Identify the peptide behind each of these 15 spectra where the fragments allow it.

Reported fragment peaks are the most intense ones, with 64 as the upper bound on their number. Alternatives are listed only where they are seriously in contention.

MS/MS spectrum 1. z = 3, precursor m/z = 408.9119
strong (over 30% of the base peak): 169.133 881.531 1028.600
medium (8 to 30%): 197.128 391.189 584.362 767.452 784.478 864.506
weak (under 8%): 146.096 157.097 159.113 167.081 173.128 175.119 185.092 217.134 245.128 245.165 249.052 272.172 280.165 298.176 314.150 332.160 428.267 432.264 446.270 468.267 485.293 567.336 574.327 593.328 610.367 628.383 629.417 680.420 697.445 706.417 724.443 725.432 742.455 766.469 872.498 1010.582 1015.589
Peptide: SLARRGPGRPR as its M+2 isotope [more likely than not, 80%]
Fragment assignments: 175.119 = y1 +R, 272.172 = y2 +P, 485.293 = y4 +GR, 584.362 = b5, 468.267 = y4-NH3, 567.336 = b5-NH3, 173.128 = a2

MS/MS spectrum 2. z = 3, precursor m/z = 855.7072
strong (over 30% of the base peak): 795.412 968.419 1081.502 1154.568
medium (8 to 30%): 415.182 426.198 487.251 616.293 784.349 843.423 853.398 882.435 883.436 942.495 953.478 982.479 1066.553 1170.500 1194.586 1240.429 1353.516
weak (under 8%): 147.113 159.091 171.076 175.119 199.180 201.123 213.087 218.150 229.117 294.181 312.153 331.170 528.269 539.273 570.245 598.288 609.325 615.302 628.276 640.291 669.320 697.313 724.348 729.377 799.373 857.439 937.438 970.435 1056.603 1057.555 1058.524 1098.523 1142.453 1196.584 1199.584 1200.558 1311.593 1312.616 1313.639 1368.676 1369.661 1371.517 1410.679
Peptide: SSRPS(+79.97)MDSEGGSLLLDEDSEVFK [about even, 40%]; alternatively SSRPSMDS(+79.97)EGGSLLLDEDSEVFK [less likely, 35%]; alternatively S(+79.97)SRPSMDSEGGSLLLDEDSEVFK [less likely, 5%]
The site of the modification is ambiguous.
Fragment assignments for the first candidate: 147.113 = y1 +K, 294.181 = y2 +F, 609.325 = y5 +SEV, 724.348 = y6 +D, 853.398 = y7 +E, 968.419 = y8 +D, 1081.502 = y9 +L, 1194.586 = y10 +L, 331.170 = b3 +SSR, 1371.517 = b13, 628.276 = b6-H3PO4, 1240.429 = b12-H2O, 1353.516 = b13-H2O

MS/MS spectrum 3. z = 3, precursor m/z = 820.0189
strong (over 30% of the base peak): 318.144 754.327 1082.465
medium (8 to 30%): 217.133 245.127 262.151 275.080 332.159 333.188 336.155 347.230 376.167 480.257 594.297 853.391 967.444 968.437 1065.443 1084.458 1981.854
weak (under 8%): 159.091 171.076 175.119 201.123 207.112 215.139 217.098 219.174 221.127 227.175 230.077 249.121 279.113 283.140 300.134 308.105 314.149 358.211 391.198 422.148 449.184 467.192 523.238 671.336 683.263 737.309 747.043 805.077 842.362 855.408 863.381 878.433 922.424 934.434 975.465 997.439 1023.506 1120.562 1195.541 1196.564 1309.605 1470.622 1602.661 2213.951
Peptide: FSTMPFMFC(+57.02)NIN(+0.98)NVC(+57.02)NFASR [more likely than not, 70%]; alternatively FSTMPFMFC(+57.02)NINN(+0.98)VC(+57.02)NFASR [less likely, 30%]
The site of the modification is ambiguous.
Fragment assignments for the first candidate: 175.119 = y1 +R, 262.151 = y2 +S, 333.188 = y3 +A, 480.257 = y4 +F, 594.297 = y5 +N, 754.327 = y6 +C(+57.02), 853.391 = y7 +V, 967.444 = y8 +N, 1082.465 = y9 +N(+0.98), 1195.541 = y10 +I, 1309.605 = y11 +N, 336.155 = b3 +FST, 467.192 = b4 +M, 842.362 = b7 +PFM, 245.127 = y2-NH3, 737.309 = y6-NH3, 1065.443 = y9-NH3, 217.098 = b2-H2O, 318.144 = b3-H2O, 449.184 = b4-H2O, 207.112 = a2, 230.077 = N(+0.98)N internal, 275.080 = C(+57.02)N internal, 308.105 = FC(+57.02) internal, 376.167 = MPF internal, 422.148 = FC(+57.02)N internal, 523.238 = PFMF internal, 683.263 = PFMFC(+57.02) internal

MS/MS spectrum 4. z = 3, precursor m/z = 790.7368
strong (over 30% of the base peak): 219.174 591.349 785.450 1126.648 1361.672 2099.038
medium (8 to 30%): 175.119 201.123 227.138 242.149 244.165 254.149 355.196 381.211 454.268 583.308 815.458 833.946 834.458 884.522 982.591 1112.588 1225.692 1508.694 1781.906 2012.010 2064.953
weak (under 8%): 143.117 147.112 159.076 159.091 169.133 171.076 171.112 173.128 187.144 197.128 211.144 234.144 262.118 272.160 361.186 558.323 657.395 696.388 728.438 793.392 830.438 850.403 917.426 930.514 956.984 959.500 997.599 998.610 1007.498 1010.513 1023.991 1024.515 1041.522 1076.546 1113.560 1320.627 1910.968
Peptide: ASISTEN(+0.98)FRPNFDVSIPLFSK [more likely than not, 80%]; alternatively ASISTENFRPN(+0.98)FDVSIPLFSK [less likely, 5%]
The site of the modification is ambiguous.
Fragment assignments for the first candidate: 147.112 = y1 +K, 234.144 = y2 +S, 381.211 = y3 +F, 591.349 = y5 +PL, 833.946 = y14(2+), 1781.906 = y15 +N(+0.98), 1910.968 = y16 +E, 2012.010 = y17 +T, 2099.038 = y18 +S, 159.076 = b2 +AS, 272.160 = b3 +I, 254.149 = b3-H2O, 244.165 = a3

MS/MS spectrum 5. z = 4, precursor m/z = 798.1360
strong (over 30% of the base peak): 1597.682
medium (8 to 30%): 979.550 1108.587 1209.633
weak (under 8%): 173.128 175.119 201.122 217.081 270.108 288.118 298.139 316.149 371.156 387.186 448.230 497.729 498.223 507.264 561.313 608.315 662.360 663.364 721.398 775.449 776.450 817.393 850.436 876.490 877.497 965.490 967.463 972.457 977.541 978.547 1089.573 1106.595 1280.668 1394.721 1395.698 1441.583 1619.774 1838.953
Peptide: RPSC(+57.02)DIDKPPPNIELTGN(+0.98)GYNELTGQFR [more likely than not, 70%]; alternatively RPSC(+57.02)DIDKPPPNIELTGNGYN(+0.98)ELTGQFR [less likely, 15%]
The site of the modification is ambiguous.
Fragment assignments for the first candidate: 175.119 = y1 +R, 507.264 = y4 +GQF, 608.315 = y5 +T, 721.398 = y6 +L, 850.436 = y7 +E, 972.457 = b8, 1619.774 = b14

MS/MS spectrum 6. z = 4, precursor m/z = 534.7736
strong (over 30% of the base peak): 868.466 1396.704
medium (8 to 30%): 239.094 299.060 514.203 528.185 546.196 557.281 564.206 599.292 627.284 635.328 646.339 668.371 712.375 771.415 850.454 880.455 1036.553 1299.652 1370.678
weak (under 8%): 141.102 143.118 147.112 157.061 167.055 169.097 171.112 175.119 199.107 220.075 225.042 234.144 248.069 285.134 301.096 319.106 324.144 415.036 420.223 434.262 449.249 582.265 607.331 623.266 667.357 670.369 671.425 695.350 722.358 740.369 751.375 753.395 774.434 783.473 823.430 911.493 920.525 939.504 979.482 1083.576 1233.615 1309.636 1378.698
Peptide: FNHN(+0.98)LLPSETAHKPDLSSK [about even, 55%]; alternatively FN(+0.98)HNLLPSETAHKPDLSSK [about even, 40%]
The site of the modification is ambiguous.
Fragment assignments for the first candidate: 147.112 = y1 +K, 234.144 = y2 +S, 434.262 = y4 +LS, 646.339 = y6 +PD, 774.434 = y7 +K, 911.493 = y8 +H, 1083.576 = y10 +TA, 1299.652 = y12 +SE, 1396.704 = y13 +P, 514.203 = b4, 627.284 = b5 +L, 740.369 = b6 +L, 1378.698 = y13-H2O, 722.358 = b6-H2O, 599.292 = a5, 712.375 = a6

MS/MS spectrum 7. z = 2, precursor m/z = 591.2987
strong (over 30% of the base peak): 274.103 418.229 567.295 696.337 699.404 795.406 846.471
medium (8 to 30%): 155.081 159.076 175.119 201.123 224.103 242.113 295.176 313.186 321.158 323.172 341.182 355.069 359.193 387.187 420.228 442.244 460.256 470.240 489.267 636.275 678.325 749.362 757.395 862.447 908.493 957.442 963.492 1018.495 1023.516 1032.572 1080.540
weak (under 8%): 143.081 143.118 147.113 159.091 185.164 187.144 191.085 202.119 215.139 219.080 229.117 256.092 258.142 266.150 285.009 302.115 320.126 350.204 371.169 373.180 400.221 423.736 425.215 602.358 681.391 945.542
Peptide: TGDIVEFVC(+71.04)K [highly likely, 90%]
Bond coverage: 9 of 9
Order taken from the database: none
Fragment assignments: 147.113 = y1 +K, 321.158 = y2 +C(+71.04), 420.228 = y3 +V, 567.295 = y4 +F, 696.337 = y5 +E, 795.406 = y6 +V, 908.493 = y7 +I, 1023.516 = y8 +D, 1080.540 = y9 +G, 159.076 = b2 +TG, 274.103 = b3 +D, 387.187 = b4 +I, 678.325 = y5-H2O, 256.092 = b3-H2O, 359.193 = a4, 489.267 = IVEF internal

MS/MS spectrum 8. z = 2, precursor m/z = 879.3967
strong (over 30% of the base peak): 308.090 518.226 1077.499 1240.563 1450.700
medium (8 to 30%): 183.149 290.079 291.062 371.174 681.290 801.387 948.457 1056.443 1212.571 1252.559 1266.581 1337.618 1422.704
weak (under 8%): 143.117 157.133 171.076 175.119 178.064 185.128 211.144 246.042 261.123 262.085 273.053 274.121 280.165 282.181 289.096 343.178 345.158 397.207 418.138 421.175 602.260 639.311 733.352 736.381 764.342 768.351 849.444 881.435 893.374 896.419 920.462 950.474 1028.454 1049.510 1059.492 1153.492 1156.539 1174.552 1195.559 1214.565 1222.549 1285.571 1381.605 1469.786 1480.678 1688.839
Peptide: AIC(+57.02)QEGK(+14.02)FEYPIC(+57.02)E [highly likely, 85%]
Bond coverage: 10 of 13
Order taken from the database: A1-I2, G6-K7, C13-E14
Fragment assignments: 308.090 = y2 +C(+57.02)E, 421.175 = y3 +I, 518.226 = y4 +P, 681.290 = y5 +Y, 1156.539 = y9, 1285.571 = y10 +E, 185.128 = b2 +AI, 345.158 = b3 +C(+57.02), 602.260 = b5 +QE, 801.387 = b7 +GK(+14.02), 948.457 = b8 +F, 1077.499 = b9 +E, 1240.563 = b10 +Y, 1337.618 = b11 +P, 1450.700 = b12 +I, 290.079 = y2-H2O, 1059.492 = b9-H2O, 1222.549 = b10-H2O, 157.133 = a2, 920.462 = a8, 1049.510 = a9, 1212.571 = a10, 1422.704 = a12, 183.149 = PI-CO internal, 211.144 = PI internal, 261.123 = YP internal, 274.121 = IC(+57.02) internal, 289.096 = C(+57.02)Q internal, 371.174 = PIC(+57.02) internal, 418.138 = C(+57.02)QE internal

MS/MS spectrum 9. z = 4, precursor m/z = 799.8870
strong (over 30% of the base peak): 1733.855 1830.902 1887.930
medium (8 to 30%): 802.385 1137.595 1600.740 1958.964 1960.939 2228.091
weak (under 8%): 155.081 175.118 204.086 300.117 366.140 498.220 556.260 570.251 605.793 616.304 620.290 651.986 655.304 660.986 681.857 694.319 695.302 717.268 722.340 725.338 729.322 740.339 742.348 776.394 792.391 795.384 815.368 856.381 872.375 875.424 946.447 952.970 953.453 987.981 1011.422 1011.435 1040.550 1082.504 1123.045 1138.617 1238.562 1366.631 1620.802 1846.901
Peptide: GAP(+15.99)GEKGEGGP(+15.99)P(+15.99)GVAGPP(+15.99)GGSGPAGPP(+15.99)GPQGVKGER [less likely, 25%]; alternatively GAP(+15.99)GEKGEGGP(+15.99)P(+15.99)GVAGP(+15.99)PGGSGPAGPP(+15.99)GPQGVKGER [less likely, 10%]
The site of the modification is ambiguous.
Fragment assignments for the first candidate: 175.118 = y1 +R, 1040.550 = y10, 1137.595 = y11 +P, 681.857 = y14(2+) +PAG, 1620.802 = y18, 1733.855 = y19 +P(+15.99), 1830.902 = y20 +P, 1887.930 = y21 +G, 1958.964 = y22 +A, 2228.091 = y25 +P(+15.99)GV, 742.348 = b8, 856.381 = b10 +GG, 570.251 = b13(2+) +P(+15.99)P(+15.99)G, 1238.562 = b14 +V, 655.304 = b15(2+) +A, 1366.631 = b16 +G, 802.385 = y18-NH3(2+), 795.384 = precursor-H2O(4+), 155.081 = GP internal, 300.117 = P(+15.99)GE internal

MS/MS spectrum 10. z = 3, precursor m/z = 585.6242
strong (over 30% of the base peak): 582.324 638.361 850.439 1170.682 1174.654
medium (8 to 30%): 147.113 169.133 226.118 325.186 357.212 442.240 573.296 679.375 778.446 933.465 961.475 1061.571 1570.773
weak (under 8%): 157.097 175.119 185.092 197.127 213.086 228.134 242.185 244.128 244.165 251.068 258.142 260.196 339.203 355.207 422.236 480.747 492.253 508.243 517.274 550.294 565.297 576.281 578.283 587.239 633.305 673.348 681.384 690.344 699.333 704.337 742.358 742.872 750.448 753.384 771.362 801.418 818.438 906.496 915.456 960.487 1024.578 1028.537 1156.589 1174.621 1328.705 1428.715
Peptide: SPSWQRPN(+0.98)QGVPSTGR [less likely, 30%]
Fragment assignments: 175.119 = y1 +R, 517.274 = y5, 801.418 = y8 +QGV, 1570.773 = y14, 185.092 = b2 +SP, 742.358 = b6, 157.097 = a2, 244.128 = a3

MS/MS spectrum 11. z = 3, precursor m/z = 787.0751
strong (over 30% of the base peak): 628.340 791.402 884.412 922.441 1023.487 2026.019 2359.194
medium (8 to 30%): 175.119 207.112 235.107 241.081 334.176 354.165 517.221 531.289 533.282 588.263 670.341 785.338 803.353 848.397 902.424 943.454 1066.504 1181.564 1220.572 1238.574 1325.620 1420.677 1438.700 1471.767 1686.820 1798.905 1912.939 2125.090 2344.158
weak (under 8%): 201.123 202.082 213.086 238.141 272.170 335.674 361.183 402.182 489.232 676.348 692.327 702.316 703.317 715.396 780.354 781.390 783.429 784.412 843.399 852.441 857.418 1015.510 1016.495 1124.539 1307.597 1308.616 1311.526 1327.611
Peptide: SFVLNLGK(+14.02)DSNNLC(+57.02)LHFNPR [more likely than not, 70%]; alternatively SFVLNLGKD(+14.02)SNNLC(+57.02)LHFNPR [less likely, 10%]
The site of the modification is ambiguous.
Fragment assignments for the first candidate: 175.119 = y1 +R, 272.170 = y2 +P, 533.282 = y4 +FN, 670.341 = y5 +H, 335.674 = y5(2+), 783.429 = y6 +L, 943.454 = y7 +C(+57.02), 1798.905 = y15, 1912.939 = y16 +N, 2026.019 = y17 +L, 2125.090 = y18 +V, 235.107 = b2 +SF, 334.176 = b3 +V, 207.112 = a2, 781.390 = precursor-NH3(3+), 2359.194 = precursor

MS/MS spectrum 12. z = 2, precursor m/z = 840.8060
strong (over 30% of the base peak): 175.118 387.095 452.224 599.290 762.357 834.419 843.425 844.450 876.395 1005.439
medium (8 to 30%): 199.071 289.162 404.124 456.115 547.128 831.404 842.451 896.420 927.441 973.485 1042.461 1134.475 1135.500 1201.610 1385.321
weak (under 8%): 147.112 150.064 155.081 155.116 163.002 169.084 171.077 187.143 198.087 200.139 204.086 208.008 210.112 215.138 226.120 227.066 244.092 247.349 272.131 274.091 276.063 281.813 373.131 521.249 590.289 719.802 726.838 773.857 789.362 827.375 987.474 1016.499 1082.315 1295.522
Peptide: C(+57.02)DQ(-17.03)C(+57.02)EENYFYNR [more likely than not, 75%]
Fragment assignments: 175.118 = y1 +R, 289.162 = y2 +N, 452.224 = y3 +Y, 599.290 = y4 +F, 762.357 = y5 +Y, 876.395 = y6 +N, 1005.439 = y7 +E, 1134.475 = y8 +E, 276.063 = b2 +C(+57.02)D, 387.095 = b3 +Q(-17.03), 547.128 = b4 +C(+57.02), 1082.315 = b8, 272.131 = y2-NH3, 199.071 = DQ(-17.03)-CO internal, 227.066 = DQ(-17.03) internal, 244.092 = EN internal, 373.131 = EEN internal

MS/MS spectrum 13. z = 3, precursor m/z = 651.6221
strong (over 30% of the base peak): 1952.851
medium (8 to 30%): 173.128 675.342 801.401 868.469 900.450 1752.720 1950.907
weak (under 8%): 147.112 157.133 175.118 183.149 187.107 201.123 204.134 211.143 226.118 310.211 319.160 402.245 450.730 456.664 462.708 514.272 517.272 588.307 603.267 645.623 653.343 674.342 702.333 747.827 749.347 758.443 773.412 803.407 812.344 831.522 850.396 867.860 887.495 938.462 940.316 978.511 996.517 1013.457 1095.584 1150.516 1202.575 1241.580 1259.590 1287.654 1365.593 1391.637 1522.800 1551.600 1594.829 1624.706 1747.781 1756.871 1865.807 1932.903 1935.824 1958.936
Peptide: SLEEEGQELPQSADVQR + a calcium ion in place of two protons (+37.947 Da) (site open) [highly likely, 90%]
Fragment assignments: 175.118 = y1 +R, 402.245 = y3 +VQ, 517.272 = y4 +D, 588.307 = y5 +A, 675.342 = y6 +S, 803.407 = y7 +Q, 900.450 = y8 +P, 450.730 = y8(2+), 1365.593 = y12, 747.827 = y13(2+) +E, 812.344 = y14(2+) +E, 1752.720 = y15 +E, 1865.807 = y16 +L, 201.123 = b2 +SL, 940.316 = b8, 1551.600 = b14, 996.517 = y9-NH3, 867.860 = y15-H2O(2+), 173.128 = a2, 645.623 = precursor-H2O(3+), 1952.851 = precursor

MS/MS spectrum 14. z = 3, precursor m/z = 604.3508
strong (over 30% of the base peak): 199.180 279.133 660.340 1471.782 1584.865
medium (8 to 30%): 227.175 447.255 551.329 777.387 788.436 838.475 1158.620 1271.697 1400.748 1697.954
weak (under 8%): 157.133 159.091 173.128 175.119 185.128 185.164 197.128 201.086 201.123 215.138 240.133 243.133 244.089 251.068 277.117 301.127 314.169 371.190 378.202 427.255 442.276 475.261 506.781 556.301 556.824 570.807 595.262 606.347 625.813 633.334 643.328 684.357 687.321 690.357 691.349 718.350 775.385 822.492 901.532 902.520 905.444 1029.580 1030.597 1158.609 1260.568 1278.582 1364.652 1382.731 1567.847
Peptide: ILLAELEQLKGQGK(+27.99)SR [highly likely, 85%]
Bond coverage: 11 of 15
Order taken from the database: Q8-L9, G11-Q12, G13-S15
Fragment assignments: 175.119 = y1 +R, 475.261 = y4 +GK(+27.99)S, 660.340 = y6 +GQ, 788.436 = y7 +K, 1029.580 = y9 +QL, 1158.620 = y10 +E, 1271.697 = y11 +L, 1400.748 = y12 +E, 1471.782 = y13 +A, 1584.865 = y14 +L, 1697.954 = y15 +L, 227.175 = b2 +IL, 506.781 = y9-NH3(2+), 570.807 = y10-H2O(2+), 1382.731 = y12-H2O, 1567.847 = y14-NH3, 199.180 = a2, 157.133 = LA-CO internal, 185.128 = LA internal, 201.086 = AE internal, 215.138 = EL-CO internal, 243.133 = EL internal, 314.169 = LAE internal, 371.190 = LEQ internal, 427.255 = LLAE internal

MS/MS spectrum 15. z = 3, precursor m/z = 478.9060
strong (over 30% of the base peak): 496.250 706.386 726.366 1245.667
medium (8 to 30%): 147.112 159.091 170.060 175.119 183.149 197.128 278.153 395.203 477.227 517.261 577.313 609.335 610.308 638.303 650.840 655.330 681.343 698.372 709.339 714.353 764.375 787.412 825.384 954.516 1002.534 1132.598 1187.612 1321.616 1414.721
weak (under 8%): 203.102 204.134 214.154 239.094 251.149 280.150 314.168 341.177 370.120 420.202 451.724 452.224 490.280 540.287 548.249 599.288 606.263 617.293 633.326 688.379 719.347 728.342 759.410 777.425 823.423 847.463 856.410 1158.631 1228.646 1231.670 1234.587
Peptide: ISN(+0.98)RPAFMPSEGK [less likely, 35%]; alternatively LSN(+0.98)RPAFMPSEGK [less likely, 35%]
The I/L forms fit the peaks equally well.
Fragment assignments for the first candidate: 147.112 = y1 +K, 204.134 = y2 +G, 517.261 = y5 +PSE, 1234.587 = y11, 1321.616 = y12 +S, 787.412 = b7, 759.410 = a7

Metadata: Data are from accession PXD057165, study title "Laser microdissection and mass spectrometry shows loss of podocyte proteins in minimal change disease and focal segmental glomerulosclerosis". organism=Homo sapiens. The protein sample was treated with trypsin for digestion. What were the spectra measured on? Q Exactive.